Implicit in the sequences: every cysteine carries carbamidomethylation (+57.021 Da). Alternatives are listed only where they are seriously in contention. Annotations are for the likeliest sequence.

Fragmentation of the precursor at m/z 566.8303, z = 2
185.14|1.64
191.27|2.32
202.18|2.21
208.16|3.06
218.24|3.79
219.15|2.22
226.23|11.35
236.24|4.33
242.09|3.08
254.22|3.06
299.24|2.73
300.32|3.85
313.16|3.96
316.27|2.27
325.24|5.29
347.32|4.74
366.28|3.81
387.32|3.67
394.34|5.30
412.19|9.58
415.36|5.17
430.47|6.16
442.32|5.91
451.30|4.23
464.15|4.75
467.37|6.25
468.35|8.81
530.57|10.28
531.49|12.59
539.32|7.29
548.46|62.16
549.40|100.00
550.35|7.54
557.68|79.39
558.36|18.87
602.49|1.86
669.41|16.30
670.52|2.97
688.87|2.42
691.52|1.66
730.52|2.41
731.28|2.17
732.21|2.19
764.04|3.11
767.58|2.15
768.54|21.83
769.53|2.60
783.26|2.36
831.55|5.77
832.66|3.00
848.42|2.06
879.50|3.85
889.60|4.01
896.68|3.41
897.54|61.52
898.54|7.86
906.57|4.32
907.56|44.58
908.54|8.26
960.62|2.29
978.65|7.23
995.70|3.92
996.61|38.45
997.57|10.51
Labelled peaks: 218.24 -> b2-H2O; 226.23 -> y2; 236.24 -> b2; 347.32 -> b3-H2O; 442.32 -> y4; 539.32 -> y5-NH3; 549.40 -> a5; 557.68 -> parent-H2O²⁺; 669.41 -> y6; 670.52 -> y6+i; 691.52 -> b6; 768.54 -> y7; 769.53 -> y7+i; 889.60 -> b8-H2O; 897.54 -> y8; 898.54 -> y8+i; 907.56 -> b8; 908.54 -> b8+i; 960.62 -> b9-H2O; 996.61 -> y9; 997.57 -> y9+i
Candidates: {"K[+8.0142]VEVINTDAK[+8.0142]": 0.99}
Modified residues: a heavy SILAC label on K1 and a heavy SILAC label on K10 | Error: -0.9 ppm | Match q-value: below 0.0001 | From protein: Uncharacterized protein (NWMN_1323, A0A0H3K8I5) | Residues: 14-23 | Protein's organism: Staphylococcus aureus | Measured neutral mass: 1131.646 Da | Residues whose order the peaks leave open: I5-N6, T7-D8, A9-K10

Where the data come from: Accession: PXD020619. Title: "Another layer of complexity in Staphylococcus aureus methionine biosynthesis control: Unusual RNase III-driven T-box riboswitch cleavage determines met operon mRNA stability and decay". Taxonomy: Staphylococcus aureus subsp. aureus str. Newman. Sample details: strain: Newman; material: cells; medium: chemically defined medium without methionine; treatment: methionine addition after methionine deprivation; dose: 10 mM methionine. The sample was digested using trypsin. The fragment scans are low resolution (about ±0.5 m/z).